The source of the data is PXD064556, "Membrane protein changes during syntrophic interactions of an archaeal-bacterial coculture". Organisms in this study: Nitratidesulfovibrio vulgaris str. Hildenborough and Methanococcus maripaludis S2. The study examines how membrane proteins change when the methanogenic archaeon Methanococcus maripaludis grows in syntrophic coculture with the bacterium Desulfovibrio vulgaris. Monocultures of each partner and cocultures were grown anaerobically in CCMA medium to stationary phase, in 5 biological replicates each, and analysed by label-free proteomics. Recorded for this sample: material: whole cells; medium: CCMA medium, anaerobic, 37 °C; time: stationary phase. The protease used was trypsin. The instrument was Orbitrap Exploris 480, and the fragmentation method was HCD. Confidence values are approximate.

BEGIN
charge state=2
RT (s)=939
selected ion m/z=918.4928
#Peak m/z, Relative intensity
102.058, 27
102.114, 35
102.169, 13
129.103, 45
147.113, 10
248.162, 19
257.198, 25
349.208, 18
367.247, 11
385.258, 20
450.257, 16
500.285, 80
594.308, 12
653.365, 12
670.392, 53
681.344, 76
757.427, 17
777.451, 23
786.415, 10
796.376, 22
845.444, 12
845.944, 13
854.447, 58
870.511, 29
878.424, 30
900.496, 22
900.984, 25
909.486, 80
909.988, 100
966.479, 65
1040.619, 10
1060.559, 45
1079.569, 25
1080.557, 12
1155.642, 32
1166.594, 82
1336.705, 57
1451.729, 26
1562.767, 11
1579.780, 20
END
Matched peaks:
147.113: y1
248.162: y2
349.208: y3
450.257: y4
594.308: y6
681.344: y7
796.376: y8
966.479: y10
1079.569: y11
1166.594: y12
1336.705: y14
1451.729: y15
1579.780: y16
854.447: y17 2+
257.198: b2
385.258: b3
500.285: b4
670.392: b6
757.427: b7
870.511: b8
1040.619: b10
1155.642: b11
845.444: b17 2+
129.103: y1-H2O
1562.767: y16-NH3
367.247: b3-H2O
653.365: b6-NH3
909.486: precursor-H2O 2+
909.988: precursor-NH3 2+
845.944: b17 2+ M+1
Best match: KKQDGISLGLDSGSTTTK - almost certain
Molecular formula: C76H134N22O30
Monoisotopic mass: 1834.9636 Da
Mass error: +4.0 ppm
Protein: 2-hydroxyglutaryl-CoA dehydratase (Component A) related protein (MMP0608, Q6LZL6)
Taxon: Methanococcus maripaludis
Precursor neutral mass: 1834.971 Da
Order not shown by the fragments: G5-I6, G9-L10, G13-S14